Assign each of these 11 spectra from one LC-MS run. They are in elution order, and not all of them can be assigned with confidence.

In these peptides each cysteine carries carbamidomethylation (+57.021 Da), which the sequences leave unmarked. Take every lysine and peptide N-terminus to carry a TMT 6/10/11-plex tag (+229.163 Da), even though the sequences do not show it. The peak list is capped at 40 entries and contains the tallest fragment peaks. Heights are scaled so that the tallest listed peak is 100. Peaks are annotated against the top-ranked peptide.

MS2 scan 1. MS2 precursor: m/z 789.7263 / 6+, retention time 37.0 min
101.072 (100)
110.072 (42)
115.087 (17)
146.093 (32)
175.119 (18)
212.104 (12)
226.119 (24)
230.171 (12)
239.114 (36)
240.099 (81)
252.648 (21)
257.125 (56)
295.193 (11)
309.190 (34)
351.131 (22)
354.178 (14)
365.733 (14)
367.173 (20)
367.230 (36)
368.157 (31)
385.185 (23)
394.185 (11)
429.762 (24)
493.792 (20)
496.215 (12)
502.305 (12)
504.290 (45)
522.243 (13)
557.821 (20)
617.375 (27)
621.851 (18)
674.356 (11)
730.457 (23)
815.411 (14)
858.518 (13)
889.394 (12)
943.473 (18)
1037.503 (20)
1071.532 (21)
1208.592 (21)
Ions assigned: 101.07 = immonium Q; 110.07 = immonium H; 175.12 = y1; 226.12 = int QP; 230.17 = whole tag; 252.65 = b2++; 257.13 = int QQ; 309.19 = b3++; 354.18 = int QQP; 365.73 = b4++; 367.23 = b1; 385.19 = int QQQ; 394.19 = int QQH; 429.76 = b5++; 493.79 = b6++; 504.29 = b2; 522.24 = int QQQH; 557.82 = b7++; 617.38 = b3; 621.85 = b8++; 730.46 = b4; 815.41 = y6; 858.52 = b5; 943.47 = y7; 1037.50 = y16++; 1071.53 = y8; 1208.59 = y9
Proposed sequence: HHLLQQQQQQQHQQQQQQQPQQQQQQHQQQQQQQR
Confidence: 0.90
Alternative assignments: none found
Mods: only the fixed ones; Observed mass: 4732.314 Da

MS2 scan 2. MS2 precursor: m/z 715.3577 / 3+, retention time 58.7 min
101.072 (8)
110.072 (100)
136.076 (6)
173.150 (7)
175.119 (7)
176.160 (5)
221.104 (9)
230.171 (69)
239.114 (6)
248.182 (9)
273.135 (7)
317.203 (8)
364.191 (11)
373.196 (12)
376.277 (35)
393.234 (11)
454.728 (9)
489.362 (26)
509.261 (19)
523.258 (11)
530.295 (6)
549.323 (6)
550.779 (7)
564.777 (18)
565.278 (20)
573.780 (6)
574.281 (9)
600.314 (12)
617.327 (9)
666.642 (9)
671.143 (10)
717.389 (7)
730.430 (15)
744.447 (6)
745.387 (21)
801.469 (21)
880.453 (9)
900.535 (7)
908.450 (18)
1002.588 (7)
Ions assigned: 101.07 = immonium Q; 110.07 = immonium H; 136.08 = immonium Y; 221.10 = int HT-H2O; 230.17 = whole tag; 239.11 = int HT; 364.19 = b4-H2O++; 373.20 = b4++; 376.28 = y1; 393.23 = b1; 454.73 = b5++; 489.36 = y2; 523.26 = b6++; 530.30 = b2; 564.78 = b7-H2O++; 565.28 = b7-H2O++ M+1; 573.78 = b7++; 617.33 = b3; 717.39 = a4; 730.43 = y5-H3PO4; 745.39 = b4; 801.47 = y6-H3PO4; 880.45 = a5; 900.54 = y7-H3PO4; 908.45 = b5
Proposed sequence: YHSQYHTVAGS[Phospho]DIK
Confidence: 0.99
Alternative assignments: none found
Mods: phosphorylation on S11; Observed mass: 2143.051 Da

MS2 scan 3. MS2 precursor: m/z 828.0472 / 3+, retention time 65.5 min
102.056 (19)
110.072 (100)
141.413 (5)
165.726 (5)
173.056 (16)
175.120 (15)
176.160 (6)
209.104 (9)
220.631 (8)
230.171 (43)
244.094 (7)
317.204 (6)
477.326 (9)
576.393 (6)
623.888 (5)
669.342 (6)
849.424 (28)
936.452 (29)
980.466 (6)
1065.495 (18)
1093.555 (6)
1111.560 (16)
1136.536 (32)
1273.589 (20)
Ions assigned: 102.06 = immonium E; 110.07 = immonium H; 175.12 = y1; 209.10 = int HA; 230.17 = whole tag; 244.09 = int NE; 317.20 = b1; 669.34 = b5-NH3; 849.42 = y8; 936.45 = y9; 1065.50 = y10; 1111.56 = b9-H3PO4; 1136.54 = y11; 1273.59 = y12
Proposed sequence: SPSANENS[Phospho]LHAESPGFSQASR
Confidence: 0.40
Alternative assignments: SPS[Phospho]ANENSLHAESPGFSQASR - 0.40; S[Phospho]PSANENSLHAESPGFSQASR - 0.05
Localization is not certain.
Observed mass: 2481.120 Da

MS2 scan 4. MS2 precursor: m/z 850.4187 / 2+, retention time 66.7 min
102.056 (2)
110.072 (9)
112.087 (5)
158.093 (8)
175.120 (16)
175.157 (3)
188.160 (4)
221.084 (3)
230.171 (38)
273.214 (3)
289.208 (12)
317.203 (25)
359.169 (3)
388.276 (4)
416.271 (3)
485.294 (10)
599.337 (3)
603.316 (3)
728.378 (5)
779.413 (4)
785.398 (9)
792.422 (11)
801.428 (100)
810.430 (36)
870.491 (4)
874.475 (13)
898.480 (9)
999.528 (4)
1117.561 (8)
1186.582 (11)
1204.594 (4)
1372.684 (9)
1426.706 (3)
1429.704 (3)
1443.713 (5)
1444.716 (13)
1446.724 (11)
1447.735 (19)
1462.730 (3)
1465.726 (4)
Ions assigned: 102.06 = immonium E; 112.09 = immonium R-NH3; 158.09 = y1-NH3; 175.12 = y1; 230.17 = whole tag; 289.21 = a1; 317.20 = b1; 359.17 = y3-NH3; 388.28 = a2; 416.27 = b2; 485.29 = b3-H3PO4; 599.34 = b4-H3PO4; 603.32 = y5; 728.38 = b5-H3PO4; 785.40 = b6-H3PO4; 801.43 = p-H3PO4++; 874.48 = y8; 898.48 = b7-H3PO4; 999.53 = b8-H3PO4; 1117.56 = y10; 1186.58 = y11-H3PO4
Proposed sequence: SVS[Phospho]NEGLTLNNSR
Confidence: 0.99
Alternative assignments: none found
Mods: phosphorylation on S3; Observed mass: 1698.823 Da

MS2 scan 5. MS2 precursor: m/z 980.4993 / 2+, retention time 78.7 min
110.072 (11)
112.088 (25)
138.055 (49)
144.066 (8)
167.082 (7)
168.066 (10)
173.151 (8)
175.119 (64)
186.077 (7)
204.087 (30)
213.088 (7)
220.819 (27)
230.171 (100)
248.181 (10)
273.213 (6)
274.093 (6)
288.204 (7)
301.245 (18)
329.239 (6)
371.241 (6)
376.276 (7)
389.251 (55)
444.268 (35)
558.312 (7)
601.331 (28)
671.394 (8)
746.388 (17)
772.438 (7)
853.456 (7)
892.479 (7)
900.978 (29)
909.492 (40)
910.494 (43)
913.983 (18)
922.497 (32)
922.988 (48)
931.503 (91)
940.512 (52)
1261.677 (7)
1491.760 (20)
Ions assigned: 112.09 = immonium R-NH3; 175.12 = y1; 230.17 = whole tag; 288.20 = y2; 301.25 = a1; 329.24 = b1; 371.24 = y3-H2O; 389.25 = y3; 444.27 = b2; 558.31 = b3; 601.33 = y5; 671.39 = b4; 772.44 = b5; 931.50 = p-H3PO4++; 1261.68 = b9-H3PO4
Proposed sequence: VDNLTYRTS[Phospho]PDTLR
Confidence: 0.80
Alternative assignments: VDNLTYRT[Phospho]SPDTLR - 0.10
Localization is not certain.
Observed mass: 1958.984 Da

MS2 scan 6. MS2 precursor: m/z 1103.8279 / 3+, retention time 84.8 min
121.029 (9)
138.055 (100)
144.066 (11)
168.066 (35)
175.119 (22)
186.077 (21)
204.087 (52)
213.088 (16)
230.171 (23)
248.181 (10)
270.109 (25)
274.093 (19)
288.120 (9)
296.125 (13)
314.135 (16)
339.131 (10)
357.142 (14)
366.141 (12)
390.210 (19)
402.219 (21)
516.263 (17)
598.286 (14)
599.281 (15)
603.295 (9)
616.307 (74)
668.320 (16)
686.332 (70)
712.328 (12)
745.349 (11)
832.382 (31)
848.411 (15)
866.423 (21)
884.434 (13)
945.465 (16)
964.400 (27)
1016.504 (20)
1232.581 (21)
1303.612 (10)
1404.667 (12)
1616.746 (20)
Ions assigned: 175.12 = y1; 213.09 = int PD; 230.17 = whole tag; 270.11 = int PGD; 288.12 = int DTA; 296.13 = int PDT-H2O; 314.14 = int PDT; 357.14 = int PGDS; 390.21 = y3; 402.22 = b2; 516.26 = b4; 598.29 = int PGDSLQ; 599.28 = y5-NH3; 603.30 = b5; 616.31 = y5; 686.33 = b6-H3PO4; 745.35 = y6; 832.38 = y7; 884.43 = b8-H3PO4; 945.47 = y8; 964.40 = b8-H2O; 1016.50 = y9; 1232.58 = y11; 1303.61 = y12; 1404.67 = y13; 1616.75 = y15
Proposed sequence: GDGGST[Phospho]PTPGDSLQNPDTASEALSEPESQR
Confidence: 0.95
Alternative assignments: none found
Mods: phosphorylation on T6; Observed mass: 3308.462 Da

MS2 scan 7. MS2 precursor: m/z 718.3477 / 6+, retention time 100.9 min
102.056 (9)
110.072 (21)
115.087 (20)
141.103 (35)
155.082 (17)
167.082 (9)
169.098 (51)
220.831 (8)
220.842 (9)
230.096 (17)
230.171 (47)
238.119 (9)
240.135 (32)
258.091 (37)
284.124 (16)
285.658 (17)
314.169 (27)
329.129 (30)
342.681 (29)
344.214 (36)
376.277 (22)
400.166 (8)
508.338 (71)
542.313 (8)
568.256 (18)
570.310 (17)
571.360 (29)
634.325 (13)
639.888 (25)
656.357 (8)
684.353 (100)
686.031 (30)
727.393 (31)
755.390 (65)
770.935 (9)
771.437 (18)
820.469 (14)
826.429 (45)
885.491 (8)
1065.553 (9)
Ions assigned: 102.06 = immonium E; 110.07 = immonium H; 141.10 = int AP-CO; 155.08 = int GP; 169.10 = int AP; 230.10 = int PC-CO; 230.17 = whole tag; 240.14 = int AAP; 258.09 = int PC; 284.12 = int GPE; 329.13 = int APC; 344.21 = b2; 376.28 = y1; 400.17 = int FDH; 508.34 = y5++; 542.31 = a4; 568.26 = int PAAPCA; 570.31 = b4; 571.36 = y7-H3PO4++; 639.89 = y8-H3PO4++; 656.36 = a6; 684.35 = b6; 727.39 = a7; 755.39 = b7; 770.94 = y10-H3PO4++; 820.47 = y11-H3PO4++; 826.43 = b8; 1065.55 = b11
Proposed sequence: GGPEGGAAPAAPCAAGSGPADTEMEEVFDHGS[Phospho]PGKQK
Confidence: 0.90
Alternative assignments: none found
Mods: phosphorylation on S32; Observed mass: 4304.043 Da

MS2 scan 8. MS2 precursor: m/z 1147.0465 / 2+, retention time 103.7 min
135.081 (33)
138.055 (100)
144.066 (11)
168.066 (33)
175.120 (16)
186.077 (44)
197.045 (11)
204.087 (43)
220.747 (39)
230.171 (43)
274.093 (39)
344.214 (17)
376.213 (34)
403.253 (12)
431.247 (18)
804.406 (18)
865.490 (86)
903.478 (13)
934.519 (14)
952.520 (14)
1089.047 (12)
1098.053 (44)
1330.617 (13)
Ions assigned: 175.12 = y1; 230.17 = whole tag; 344.21 = b1; 403.25 = a2; 431.25 = b2; 804.41 = b7; 865.49 = y8; 903.48 = b8; 934.52 = y9-H3PO4; 1098.05 = p-H3PO4++; 1330.62 = b12-H3PO4
Proposed sequence: NSAGGTSVGWDS[Phospho]PPASPLQR
Confidence: 0.90
Alternative assignments: none found
Mods: phosphorylation on S12; Observed mass: 2292.078 Da

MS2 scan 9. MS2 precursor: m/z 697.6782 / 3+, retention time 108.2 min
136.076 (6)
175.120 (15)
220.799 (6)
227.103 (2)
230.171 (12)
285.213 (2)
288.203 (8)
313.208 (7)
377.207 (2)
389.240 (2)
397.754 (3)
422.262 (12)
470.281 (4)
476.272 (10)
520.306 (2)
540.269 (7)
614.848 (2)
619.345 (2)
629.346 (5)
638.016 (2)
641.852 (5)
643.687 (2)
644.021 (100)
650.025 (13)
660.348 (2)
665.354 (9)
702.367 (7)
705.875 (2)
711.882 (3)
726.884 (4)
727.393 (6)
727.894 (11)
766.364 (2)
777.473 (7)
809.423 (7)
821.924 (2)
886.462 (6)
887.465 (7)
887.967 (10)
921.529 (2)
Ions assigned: 136.08 = immonium Y; 175.12 = y1; 230.17 = whole tag; 288.20 = y2; 377.21 = b1; 397.75 = y7-H3PO4++; 476.27 = b2-CH4SO; 520.31 = y10-H3PO4++; 540.27 = b2; 702.37 = b4-CH4SO; 727.39 = y14-H3PO4++; 766.36 = b4
Proposed sequence: M[Oxidation]YPESTTGSPARLS[Phospho]LR
Confidence: 0.60
Alternative assignments: M[Oxidation]YPESTTGS[Phospho]PARLSLR - 0.25
Localization is not certain.
Observed mass: 2090.013 Da

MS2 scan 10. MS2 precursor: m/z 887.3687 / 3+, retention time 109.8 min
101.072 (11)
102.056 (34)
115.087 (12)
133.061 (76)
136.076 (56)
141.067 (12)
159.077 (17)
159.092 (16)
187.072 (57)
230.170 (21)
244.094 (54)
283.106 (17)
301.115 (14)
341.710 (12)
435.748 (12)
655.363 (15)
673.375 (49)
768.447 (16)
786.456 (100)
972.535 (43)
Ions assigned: 101.07 = immonium Q; 102.06 = immonium E; 133.06 = y1; 159.08 = int EG-CO; 159.09 = immonium W; 187.07 = int EG; 230.17 = whole tag; 244.09 = y2-H2O; 301.12 = y3-H2O; 655.36 = b4-H2O; 673.38 = b4; 768.45 = b5-H2O; 786.46 = b5; 972.54 = b6
Proposed sequence: DNLTLWTS[Phospho]ENQGDEGDAGEGEN
Confidence: 0.40
Alternative assignments: DNLTLWT[Phospho]SENQGDEGDAGEGEN - 0.20
Localization is not certain.
Observed mass: 2659.084 Da

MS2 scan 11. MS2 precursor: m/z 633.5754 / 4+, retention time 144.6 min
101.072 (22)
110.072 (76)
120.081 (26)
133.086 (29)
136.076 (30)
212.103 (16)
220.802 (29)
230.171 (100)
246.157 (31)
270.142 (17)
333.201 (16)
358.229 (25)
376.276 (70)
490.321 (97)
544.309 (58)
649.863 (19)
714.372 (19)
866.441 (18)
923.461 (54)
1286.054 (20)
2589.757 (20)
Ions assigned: 101.07 = immonium Q; 136.08 = immonium Y; 230.17 = whole tag; 358.23 = b1; 376.28 = y1; 490.32 = y2; 544.31 = b2; 649.86 = b8++
Proposed sequence: QWLQEIDRYAS[Phospho]ENVNK
Confidence: 0.55
Alternative assignments: QWLQEIDRY[Phospho]ASENVNK - 0.35
Localization is not certain.
Observed mass: 2530.272 Da

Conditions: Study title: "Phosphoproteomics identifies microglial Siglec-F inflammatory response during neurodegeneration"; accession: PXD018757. organism=Mus musculus. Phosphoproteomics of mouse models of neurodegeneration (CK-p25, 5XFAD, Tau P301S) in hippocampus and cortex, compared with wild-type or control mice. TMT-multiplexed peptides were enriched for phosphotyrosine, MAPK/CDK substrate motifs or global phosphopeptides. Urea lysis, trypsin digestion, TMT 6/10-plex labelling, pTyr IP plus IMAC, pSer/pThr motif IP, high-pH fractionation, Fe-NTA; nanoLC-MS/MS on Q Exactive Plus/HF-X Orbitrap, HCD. Enzymatic digestion was performed using trypsin. Fragmentation: HCD.